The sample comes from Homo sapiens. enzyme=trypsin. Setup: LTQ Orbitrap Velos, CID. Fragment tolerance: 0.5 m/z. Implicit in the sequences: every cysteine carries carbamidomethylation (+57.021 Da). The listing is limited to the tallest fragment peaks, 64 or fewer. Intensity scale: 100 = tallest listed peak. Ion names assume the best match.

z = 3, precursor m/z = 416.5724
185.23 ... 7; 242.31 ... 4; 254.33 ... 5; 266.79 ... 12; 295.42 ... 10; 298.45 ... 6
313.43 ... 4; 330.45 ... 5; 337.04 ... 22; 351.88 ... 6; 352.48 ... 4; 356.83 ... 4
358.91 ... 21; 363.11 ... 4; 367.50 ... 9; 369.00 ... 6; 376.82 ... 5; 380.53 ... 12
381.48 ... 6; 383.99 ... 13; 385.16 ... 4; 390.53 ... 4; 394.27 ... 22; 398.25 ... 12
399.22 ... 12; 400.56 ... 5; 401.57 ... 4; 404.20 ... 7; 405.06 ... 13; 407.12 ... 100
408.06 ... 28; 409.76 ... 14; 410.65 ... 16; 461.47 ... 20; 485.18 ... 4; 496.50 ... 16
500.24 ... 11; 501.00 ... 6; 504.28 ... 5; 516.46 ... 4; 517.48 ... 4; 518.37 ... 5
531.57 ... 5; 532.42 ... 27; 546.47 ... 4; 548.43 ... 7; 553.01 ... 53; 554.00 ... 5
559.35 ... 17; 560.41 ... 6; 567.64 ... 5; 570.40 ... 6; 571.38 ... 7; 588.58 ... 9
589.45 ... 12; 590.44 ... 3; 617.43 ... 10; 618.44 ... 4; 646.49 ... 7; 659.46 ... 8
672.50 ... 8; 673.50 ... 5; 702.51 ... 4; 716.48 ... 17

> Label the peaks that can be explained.
266.79 → b6²⁺
295.42 → b7²⁺
358.91 → y6²⁺
376.82 → b8²⁺
394.27 → y7²⁺
410.65 → precursor-H2O³⁺
461.47 → b5
496.50 → y4
532.42 → b6
589.45 → b7
590.44 → b7 iso1
659.46 → y5
716.48 → y6

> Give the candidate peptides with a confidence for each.
1. K(+6.02)ALAAAGYDVEK(+6.02) [secure, 98%]

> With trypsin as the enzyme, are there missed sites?
None present.